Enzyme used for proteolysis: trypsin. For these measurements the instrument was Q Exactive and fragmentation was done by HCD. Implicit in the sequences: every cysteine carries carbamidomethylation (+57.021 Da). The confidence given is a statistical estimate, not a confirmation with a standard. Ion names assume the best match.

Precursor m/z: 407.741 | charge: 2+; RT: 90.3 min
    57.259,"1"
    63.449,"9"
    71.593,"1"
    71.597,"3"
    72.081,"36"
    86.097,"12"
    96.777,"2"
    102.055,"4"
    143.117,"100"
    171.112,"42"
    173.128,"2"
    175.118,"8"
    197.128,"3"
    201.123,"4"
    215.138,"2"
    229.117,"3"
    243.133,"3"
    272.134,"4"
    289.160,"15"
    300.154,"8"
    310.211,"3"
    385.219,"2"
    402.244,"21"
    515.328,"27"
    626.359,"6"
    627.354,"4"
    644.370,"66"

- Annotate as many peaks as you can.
  143.117  a2+
644.370  y5+
171.112  b2+
72.081  imm. V
515.328  y4+
402.244  y3+
289.160  y2+
86.097  imm. L/I
175.118  y1+
300.154  b3+
626.359  y5-H2O+
272.134  y2-NH3+
201.123  int. VE-CO
102.055  imm. E
229.117  int. VE
243.133  int. EL
215.138  int. EL-CO
385.219  y3-NH3+

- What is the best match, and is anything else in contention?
  AVELINR (confidence 0.99)